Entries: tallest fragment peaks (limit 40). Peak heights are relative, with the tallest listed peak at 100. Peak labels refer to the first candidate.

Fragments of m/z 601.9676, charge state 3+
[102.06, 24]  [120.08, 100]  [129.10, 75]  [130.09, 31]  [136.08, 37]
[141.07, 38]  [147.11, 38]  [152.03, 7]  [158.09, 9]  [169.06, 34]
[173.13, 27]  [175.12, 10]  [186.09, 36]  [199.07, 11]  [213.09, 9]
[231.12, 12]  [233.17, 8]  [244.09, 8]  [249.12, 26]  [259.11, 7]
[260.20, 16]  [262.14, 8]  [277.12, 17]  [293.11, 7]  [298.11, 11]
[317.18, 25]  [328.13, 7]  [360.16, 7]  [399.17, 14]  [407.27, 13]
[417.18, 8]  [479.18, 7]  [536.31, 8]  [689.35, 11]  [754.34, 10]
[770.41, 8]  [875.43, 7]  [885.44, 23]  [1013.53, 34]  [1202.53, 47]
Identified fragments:
y1: 147.11
y2: 260.20
y3: 407.27
y4: 536.31
y6: 770.41
y7: 885.44
y8: 1013.53
b2: 186.09
y1-H2O: 129.10
y1-NH3: 130.09
b2-NH3: 169.06
b3-NH3: 298.11
a2: 158.09
int NE: 244.09
int EF-CO: 249.12
int EF-H2O: 259.11
int EF: 277.12
int YE: 293.11
int DAYE: 479.18
imm E: 102.06
imm F: 120.08
imm Y: 136.08
Ranked matches:
- ANEFETVKDAYEFIK: confident
PTMs: none; Chemical formula: C83H122N18O27; Monoisotopic mass: 1802.8727 Da; Precursor error: +4.6 ppm; Matched intensity: 68%; Precursor neutral mass: 1802.881 Da; Residues whose order the peaks leave open: A1-N2, E3-V7, A10-Y11

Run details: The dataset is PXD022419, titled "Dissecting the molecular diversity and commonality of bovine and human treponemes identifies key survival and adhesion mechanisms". Sample details: material: cell pellet. Cleavage enzyme: trypsin. Instrument: Q Exactive.